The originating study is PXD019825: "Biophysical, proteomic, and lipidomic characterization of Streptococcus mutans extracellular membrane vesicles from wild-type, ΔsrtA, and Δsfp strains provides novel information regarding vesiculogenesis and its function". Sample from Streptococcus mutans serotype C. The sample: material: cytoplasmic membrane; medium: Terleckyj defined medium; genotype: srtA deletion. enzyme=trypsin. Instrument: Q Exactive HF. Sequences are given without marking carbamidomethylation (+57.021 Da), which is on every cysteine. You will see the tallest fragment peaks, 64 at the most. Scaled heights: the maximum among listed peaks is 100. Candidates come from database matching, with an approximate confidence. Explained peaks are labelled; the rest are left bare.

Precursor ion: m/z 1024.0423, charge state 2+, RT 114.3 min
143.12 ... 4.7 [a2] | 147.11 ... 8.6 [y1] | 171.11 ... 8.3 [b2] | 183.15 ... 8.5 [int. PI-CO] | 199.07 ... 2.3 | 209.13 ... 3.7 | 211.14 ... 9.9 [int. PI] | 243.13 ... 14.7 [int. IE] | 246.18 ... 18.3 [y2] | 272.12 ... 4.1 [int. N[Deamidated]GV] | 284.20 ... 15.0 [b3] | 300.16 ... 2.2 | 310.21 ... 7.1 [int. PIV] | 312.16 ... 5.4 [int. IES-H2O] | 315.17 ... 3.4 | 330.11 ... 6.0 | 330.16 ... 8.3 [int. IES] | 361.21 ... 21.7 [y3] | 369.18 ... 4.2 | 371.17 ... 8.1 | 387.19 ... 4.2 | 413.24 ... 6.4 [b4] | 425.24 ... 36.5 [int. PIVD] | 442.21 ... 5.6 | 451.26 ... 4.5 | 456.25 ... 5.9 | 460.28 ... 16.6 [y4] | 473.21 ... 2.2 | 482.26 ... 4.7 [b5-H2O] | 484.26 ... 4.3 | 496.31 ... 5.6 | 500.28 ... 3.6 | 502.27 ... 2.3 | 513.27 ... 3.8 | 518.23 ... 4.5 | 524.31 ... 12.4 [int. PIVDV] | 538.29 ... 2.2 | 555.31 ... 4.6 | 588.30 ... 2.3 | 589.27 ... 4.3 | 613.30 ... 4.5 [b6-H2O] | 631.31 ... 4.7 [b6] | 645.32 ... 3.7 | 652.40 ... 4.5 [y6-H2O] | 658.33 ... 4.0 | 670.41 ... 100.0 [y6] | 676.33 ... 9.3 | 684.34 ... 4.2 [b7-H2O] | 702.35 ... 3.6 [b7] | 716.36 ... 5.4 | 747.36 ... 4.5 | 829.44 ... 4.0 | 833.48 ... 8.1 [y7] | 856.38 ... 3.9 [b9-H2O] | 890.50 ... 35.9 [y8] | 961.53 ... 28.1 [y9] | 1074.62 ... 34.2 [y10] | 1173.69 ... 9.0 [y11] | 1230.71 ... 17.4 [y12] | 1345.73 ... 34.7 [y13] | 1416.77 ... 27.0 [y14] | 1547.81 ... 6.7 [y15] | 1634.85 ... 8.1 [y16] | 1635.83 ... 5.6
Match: GLIESMAN[Deamidated]GVLAGYPIVDVK
Confidence: 0.99
Formula: C92H151N21O29S | Calculated monoisotopic mass: 2046.0707 Da | Error: -0.3 ppm | Backbone bonds with an ion: 17 of 19 | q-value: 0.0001 | Taxon: Streptococcus mutans | Neutral mass: 2046.070 Da | Order not fixed by the main ion series: G1-L2, P15-I16